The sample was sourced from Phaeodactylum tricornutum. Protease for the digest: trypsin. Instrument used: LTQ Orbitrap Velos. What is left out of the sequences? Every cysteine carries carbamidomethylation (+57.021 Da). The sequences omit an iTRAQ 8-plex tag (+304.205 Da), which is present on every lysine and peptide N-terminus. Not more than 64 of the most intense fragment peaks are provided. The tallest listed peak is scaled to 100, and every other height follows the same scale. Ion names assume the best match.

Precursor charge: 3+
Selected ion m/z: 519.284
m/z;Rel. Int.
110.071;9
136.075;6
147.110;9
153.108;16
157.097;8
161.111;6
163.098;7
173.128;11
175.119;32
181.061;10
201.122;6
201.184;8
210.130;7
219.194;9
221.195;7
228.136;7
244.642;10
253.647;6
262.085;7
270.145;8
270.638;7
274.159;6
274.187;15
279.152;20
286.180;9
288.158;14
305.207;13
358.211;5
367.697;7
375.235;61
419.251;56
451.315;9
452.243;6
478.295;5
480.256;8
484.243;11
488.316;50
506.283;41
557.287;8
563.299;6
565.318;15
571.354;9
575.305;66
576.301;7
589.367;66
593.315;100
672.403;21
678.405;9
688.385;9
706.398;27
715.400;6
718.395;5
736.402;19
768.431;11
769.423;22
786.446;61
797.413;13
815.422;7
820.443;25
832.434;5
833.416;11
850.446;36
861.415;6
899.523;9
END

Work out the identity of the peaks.
internal SI-CO at 173.128 | y1 at 175.119 | internal SI at 201.122 | internal NM[+15.9949] at 262.085 | y2 at 274.187 | y5-H2O 2+ at 286.180 | y3-NH3 at 358.211 | y3 at 375.235 | b1 at 419.251 | a2 at 478.295 | y4 at 488.316 | b2 at 506.283 | a3 at 565.318 | y5-H2O at 571.354 | b3-H2O at 575.305 | b3-NH3 at 576.301 | y5 at 589.367 | b3 at 593.315 | y6-CH4SO at 672.403 | a4 at 678.405 | b4-H2O at 688.385 | b4 at 706.398 | y6-H2O at 718.395 | y6 at 736.402 | y7-CH4SO at 786.446 | b5 at 820.443 | y7-H2O at 832.434 | y7-NH3 at 833.416 | y7 at 850.446 | y8-CH4SO at 899.523

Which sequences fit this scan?
#1 NSSINM[+15.9949]TITVR, probability 0.99

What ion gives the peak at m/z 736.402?
The ion y6 accounts for m/z 736.402: the last 6 residues (MTITVR), charge 1+.

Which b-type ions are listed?
b1, b2, b3, b4 and b5.

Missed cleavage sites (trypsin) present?
Zero missed sites.